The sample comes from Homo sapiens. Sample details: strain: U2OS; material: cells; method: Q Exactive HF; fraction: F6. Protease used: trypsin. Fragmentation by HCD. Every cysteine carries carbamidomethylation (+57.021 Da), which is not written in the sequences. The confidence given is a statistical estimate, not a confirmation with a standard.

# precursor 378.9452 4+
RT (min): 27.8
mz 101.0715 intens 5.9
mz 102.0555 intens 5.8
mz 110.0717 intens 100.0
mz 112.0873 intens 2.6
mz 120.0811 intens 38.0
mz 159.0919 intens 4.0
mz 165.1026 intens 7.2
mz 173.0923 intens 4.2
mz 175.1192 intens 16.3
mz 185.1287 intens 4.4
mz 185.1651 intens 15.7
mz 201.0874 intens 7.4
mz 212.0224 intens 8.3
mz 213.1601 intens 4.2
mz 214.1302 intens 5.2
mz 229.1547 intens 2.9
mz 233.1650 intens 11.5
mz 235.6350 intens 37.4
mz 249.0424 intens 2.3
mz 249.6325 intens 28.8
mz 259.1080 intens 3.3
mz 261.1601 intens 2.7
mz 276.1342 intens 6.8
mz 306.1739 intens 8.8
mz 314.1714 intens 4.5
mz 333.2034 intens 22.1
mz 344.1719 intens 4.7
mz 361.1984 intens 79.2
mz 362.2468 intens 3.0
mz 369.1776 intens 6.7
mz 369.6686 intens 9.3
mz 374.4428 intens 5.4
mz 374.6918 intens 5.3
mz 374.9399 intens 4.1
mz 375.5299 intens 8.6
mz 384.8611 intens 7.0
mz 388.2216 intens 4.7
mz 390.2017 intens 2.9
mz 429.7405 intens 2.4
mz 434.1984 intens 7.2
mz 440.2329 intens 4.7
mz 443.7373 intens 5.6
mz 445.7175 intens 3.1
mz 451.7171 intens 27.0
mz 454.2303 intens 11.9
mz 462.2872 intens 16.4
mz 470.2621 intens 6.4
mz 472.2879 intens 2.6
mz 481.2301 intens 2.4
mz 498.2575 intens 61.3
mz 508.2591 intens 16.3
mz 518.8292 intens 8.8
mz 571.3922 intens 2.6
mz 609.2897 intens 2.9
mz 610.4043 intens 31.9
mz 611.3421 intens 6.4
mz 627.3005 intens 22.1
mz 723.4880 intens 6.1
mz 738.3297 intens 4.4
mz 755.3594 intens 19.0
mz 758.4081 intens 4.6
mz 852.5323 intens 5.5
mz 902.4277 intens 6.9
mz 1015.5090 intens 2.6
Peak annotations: 101.07 = imm Q; 102.06 = imm E; 110.07 = imm H; 112.09 = imm R-NH3; 120.08 = imm F; 159.09 = imm W; 175.12 = y1+; 214.13 = b2+; 233.17 = int. LF-CO; 249.63 = b4++; 261.16 = int. LF; 276.13 = int. FQ; 306.17 = b5++; 333.20 = a3+; 344.17 = b3-NH3+; 361.20 = b3+; 369.18 = y5-H2O++; 369.67 = y5-NH3++; 374.44 = parent-H2O++++; 374.69 = parent-NH3++++; 374.94 = parent-NH3++++ iso1; 384.86 = b9+++; 443.74 = b7++; 451.72 = y6++; 470.26 = a4+; 481.23 = b4-NH3+; 498.26 = b4+; 508.26 = b8++; 609.29 = y4-H2O+; 611.34 = b5+; 627.30 = y4+; 738.33 = y5-NH3+; 755.36 = y5+; 758.41 = b6+; 902.43 = y6+; 1015.51 = b8+
Proposed peptide: RGFHLFQEHWR, high, 99%
Mods: none
Elemental formula: C71H97N23O15
Precursor mass error: -1.2 ppm
Explained intensity: 72%
Bonds covered: 9 of 10
From protein: Lysine-specific demethylase hairless (HR, O43593)
Residues: 857-867